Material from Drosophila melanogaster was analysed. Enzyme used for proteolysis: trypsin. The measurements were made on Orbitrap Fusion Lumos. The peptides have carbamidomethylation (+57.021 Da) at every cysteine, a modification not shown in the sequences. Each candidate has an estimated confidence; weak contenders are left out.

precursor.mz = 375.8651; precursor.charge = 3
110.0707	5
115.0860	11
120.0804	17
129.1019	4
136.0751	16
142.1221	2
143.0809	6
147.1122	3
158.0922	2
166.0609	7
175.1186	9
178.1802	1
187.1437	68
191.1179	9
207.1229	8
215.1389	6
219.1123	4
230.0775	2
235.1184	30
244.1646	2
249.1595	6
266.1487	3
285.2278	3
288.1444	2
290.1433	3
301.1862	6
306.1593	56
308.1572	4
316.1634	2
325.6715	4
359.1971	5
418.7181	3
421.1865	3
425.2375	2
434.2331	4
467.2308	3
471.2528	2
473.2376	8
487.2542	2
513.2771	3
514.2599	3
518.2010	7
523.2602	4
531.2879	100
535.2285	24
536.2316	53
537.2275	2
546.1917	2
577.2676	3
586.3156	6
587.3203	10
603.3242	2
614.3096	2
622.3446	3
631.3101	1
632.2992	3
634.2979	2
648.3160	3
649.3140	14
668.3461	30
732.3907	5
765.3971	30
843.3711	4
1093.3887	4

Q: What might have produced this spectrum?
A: AAFAPHPTTGR (confidence 99%)

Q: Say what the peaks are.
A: 175.12 is y1, 434.23 is y4, 531.29 is y5, 266.15 is y5 2+, 668.35 is y6, 765.40 is y7, 418.72 is y8 2+, 143.08 is b2, 158.09 is y1-NH3, 316.16 is y3-NH3, 513.28 is y5-H2O, 514.26 is y5-NH3, 325.67 is y6-H2O 2+, 467.23 is b10-H2O 2+, 115.09 is a2, 110.07 is immonium H, 120.08 is immonium F

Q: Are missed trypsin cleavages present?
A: Zero missed sites.

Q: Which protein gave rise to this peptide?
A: LD23561p (Dmel\CG5854, Q9VCF8), residues 74 to 84 (not unique: other genes encoding it, 1).